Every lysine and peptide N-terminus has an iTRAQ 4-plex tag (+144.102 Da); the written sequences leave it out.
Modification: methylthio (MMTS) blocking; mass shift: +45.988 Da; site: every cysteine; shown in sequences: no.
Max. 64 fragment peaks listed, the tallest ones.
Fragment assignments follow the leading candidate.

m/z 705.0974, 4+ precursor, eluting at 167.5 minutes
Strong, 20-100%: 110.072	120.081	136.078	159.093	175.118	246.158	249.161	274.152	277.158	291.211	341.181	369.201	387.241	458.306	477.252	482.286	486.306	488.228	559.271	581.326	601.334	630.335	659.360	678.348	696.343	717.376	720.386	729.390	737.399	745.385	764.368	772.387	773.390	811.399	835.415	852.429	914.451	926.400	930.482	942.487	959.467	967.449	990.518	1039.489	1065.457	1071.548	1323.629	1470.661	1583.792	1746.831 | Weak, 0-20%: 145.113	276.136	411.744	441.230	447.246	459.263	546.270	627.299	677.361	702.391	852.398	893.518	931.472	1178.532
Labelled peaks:
175.118 y1 +R
737.399 y6
369.201 y6^2+
852.429 y7 +D
967.449 y8 +D
1323.629 y11 +QID
1583.792 y13 +LF
1746.831 y14 +Y
930.482 y15^2+ +L
274.152 b1 +E
387.241 b2 +L
486.306 b3 +V
601.334 b4 +D
772.387 b6 +NG
1071.548 b8 +WL
477.252 y3-NH3
720.386 y6-NH3
835.415 y7-NH3
1065.457 y9-NH3
1178.532 y10-NH3
246.158 a1
458.306 a3
120.081 Imm-F
136.078 Imm-Y
159.093 Imm-W
Putative peptide: ELVDNGWLYLFQIDDDGSVYRR (near certain, 99%)
Elemental formula: C125[13C]3H189N32[15N]O39
Calculated mass: 2816.3891 Da
Precursor error: -10.2 ppm
Bond coverage: 13 of 21
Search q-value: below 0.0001
Protein match: Probable inorganic carbon transporter subunit DabA (dabA, B5ERS0)
Location: 794-815
Protein's organism: Acidithiobacillus ferrooxidans

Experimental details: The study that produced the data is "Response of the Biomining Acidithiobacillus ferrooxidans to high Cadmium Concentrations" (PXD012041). Origin (species): Acidithiobacillus ferrooxidans ATCC 53993. Recorded for this sample: strain: ATCC 53993; material: cells; itraq mix: control (114), adapted to 100 mM CdSO4 (115), 60 min shock in 75 mM CdSO4 (116). Digestion enzyme: trypsin. Spectra were acquired on TripleTOF 5600.